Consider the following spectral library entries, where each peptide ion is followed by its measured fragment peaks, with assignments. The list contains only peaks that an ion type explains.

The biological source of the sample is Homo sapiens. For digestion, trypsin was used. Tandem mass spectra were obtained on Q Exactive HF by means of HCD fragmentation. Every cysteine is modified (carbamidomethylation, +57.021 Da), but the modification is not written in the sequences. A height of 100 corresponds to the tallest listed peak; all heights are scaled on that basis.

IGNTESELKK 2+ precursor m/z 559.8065
102.055	17	Imm-E
129.102	100	y1-H2O
130.087	33	y1-NH3
143.118	29	a2
147.113	63	y1
171.113	37	b2
275.207	17	y2
285.154	12	b3
388.291	13	y3
474.752	13	y8++
494.258	10	y9-H2O++
503.264	32	y9++
517.335	23	y4
550.799	10	precursor-H2O++
551.300	16	precursor-NH3++
604.364	26	y5
714.301	8	b7-NH3
733.408	22	y6
834.459	23	y7
948.497	20	y8
987.515	15	y9-H2O
988.506	27	y9-NH3
1005.514	85	y9
Confidence: 99%